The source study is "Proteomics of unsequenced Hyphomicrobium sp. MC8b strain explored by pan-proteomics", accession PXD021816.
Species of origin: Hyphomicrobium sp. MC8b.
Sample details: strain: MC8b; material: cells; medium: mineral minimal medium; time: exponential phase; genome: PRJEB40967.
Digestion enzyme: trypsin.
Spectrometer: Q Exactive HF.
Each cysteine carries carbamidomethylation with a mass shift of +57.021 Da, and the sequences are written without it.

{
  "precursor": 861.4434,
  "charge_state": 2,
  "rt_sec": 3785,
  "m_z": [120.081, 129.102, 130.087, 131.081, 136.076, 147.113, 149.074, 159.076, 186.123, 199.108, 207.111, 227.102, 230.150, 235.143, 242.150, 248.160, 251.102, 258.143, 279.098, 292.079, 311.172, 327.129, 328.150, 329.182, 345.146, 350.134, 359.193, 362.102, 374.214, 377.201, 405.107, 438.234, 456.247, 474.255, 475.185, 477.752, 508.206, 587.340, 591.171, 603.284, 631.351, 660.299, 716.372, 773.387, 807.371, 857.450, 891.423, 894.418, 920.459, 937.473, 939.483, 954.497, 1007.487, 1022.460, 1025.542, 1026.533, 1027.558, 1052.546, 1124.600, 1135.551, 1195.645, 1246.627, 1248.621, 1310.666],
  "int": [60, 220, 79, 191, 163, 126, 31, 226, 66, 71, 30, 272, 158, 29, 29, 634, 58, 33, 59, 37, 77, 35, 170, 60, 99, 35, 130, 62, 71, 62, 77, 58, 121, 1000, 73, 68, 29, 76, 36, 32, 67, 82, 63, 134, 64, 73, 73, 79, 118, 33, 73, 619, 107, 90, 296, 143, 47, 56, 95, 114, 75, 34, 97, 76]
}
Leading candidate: AGISFGKDDMLIPETK - 0.99
Formula: C76H124N18O25S | Monoisotopic mass: 1720.8706 Da | Precursor error: +1.0 ppm | Observed mass: 1720.872 Da
Peak labels: 120.081 imm(F); 129.102 y(1)-H2O; 130.087 y(1)-NH3; 147.113 y(1); 230.150 y(2)-H2O; 242.150 b(3); 248.160 y(2); 258.143 int(GIS); 311.172 b(4)-H2O; 328.150 int(PET); 329.182 b(4); 359.193 y(3)-H2O; 362.102 int(DDM); 377.201 y(3); 456.247 y(4)-H2O; 474.255 y(4); 475.185 int(DDML); 587.340 y(5); 891.423 b(9); 1022.460 b(10); 1135.551 b(11); 1246.627 y(11); 1248.621 b(12)
Likely interfering peptide: SAADYVFLDCEDAVAPPEKEQAR [z=3] - 159.076 b(2); 374.214 y(3); 508.206 b(5); 631.351 y(5); 857.450 y(7); 954.497 y(8); 1025.542 y(9); 1124.600 y(10); 1195.645 y(11); 1310.666 y(12)